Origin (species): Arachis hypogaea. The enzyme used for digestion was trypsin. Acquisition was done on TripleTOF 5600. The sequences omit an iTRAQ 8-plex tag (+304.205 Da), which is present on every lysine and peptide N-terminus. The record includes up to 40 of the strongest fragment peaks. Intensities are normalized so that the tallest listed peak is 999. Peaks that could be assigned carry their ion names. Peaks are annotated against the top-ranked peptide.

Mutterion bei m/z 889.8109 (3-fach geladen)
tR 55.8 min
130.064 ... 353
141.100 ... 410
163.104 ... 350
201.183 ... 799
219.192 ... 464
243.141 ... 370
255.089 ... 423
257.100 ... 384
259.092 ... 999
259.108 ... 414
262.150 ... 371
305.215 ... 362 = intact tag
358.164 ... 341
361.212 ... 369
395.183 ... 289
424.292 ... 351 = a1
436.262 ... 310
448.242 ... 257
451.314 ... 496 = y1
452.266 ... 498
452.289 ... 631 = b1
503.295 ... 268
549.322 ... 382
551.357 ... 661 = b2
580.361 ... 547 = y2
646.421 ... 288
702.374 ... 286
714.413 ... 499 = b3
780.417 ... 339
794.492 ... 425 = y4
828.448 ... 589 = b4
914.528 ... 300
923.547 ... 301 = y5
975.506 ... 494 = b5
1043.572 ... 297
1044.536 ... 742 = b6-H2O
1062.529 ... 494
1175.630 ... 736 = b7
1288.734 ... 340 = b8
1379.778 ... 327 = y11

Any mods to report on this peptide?
No.

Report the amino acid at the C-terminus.
It is lysine (K).

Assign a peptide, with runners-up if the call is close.
FVYNFSIIGGTGLAETLEK
Est. probability: 0.99
Also possible: none in contention

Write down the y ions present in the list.
y1, y2, y4, y5 and y11.

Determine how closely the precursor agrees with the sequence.
The theoretical value, m/z 889.8333, yields a relative error of -25.2 ppm.

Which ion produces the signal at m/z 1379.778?
m/z 1379.778 = y11; the last 11 residues (GGTGLAETLEK), charge 1+.

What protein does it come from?
Bet v I/Major latex protein domain-containing protein (Ahy_B04g070186, A0A444ZFJ7), residues 79 to 97.